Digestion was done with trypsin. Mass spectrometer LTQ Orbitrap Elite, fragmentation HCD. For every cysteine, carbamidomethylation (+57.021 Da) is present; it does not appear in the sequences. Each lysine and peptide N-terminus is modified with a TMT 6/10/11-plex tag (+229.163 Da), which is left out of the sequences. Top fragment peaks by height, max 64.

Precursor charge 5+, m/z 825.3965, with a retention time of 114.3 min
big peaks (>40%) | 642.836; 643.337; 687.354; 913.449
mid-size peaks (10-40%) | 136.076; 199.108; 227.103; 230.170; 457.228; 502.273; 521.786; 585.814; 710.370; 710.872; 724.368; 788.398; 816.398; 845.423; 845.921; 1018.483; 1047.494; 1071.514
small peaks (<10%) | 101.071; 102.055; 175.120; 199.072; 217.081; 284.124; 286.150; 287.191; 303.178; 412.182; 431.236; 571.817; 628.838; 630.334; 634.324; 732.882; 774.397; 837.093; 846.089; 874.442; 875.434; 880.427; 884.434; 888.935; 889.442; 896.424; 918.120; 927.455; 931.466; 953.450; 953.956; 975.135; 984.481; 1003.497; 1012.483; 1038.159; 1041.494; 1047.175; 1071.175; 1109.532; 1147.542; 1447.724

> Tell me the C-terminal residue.
R, that is, arginine.

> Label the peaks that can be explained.
101.071 [immonium Q]; 102.055 [immonium E]; 136.076 [immonium Y]; 175.120 [y1]; 199.072 [internal SE-H2O]; 199.108 [internal PE-CO]; 217.081 [internal SE]; 227.103 [internal PE]; 230.170 [cleaved tag]; 284.124 [internal PEG]; 286.150 [y2-NH3]; 287.191 [b1]; 303.178 [y2]; 412.182 [internal PEGQ]; 431.236 [y3]; 457.228 [y8^2]; 502.273 [y4]; 521.786 [b7^2]; 585.814 [b8^2]; 630.334 [y5]; 634.324 [b9-NH3^2]; 642.836 [b9^2]; 643.337 [b9^2+i]; 687.354 [y6]; 724.368 [b10^2]; 788.398 [b11^2]; 816.398 [y7]; 845.423 [b12^2]; 845.921 [b12^2+i]; 846.089 [b18^3]; 880.427 [b13-NH3^2]; 888.935 [b13^2]; 889.442 [b13^2+i]; 896.424 [y8-NH3]; 913.449 [y8]; 953.450 [b14^2]; 953.956 [b14^2+i]; 975.135 [b22^3]; 984.481 [y9]; 1047.175 [b24^3]; 1071.514 [y10]; 1109.532 [y19^2]; 1447.724 [b10]

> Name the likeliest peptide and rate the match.
GPPRNYQQNYQNSESGEKNEGSESAPEGQAQQR
ID confidence: 0.99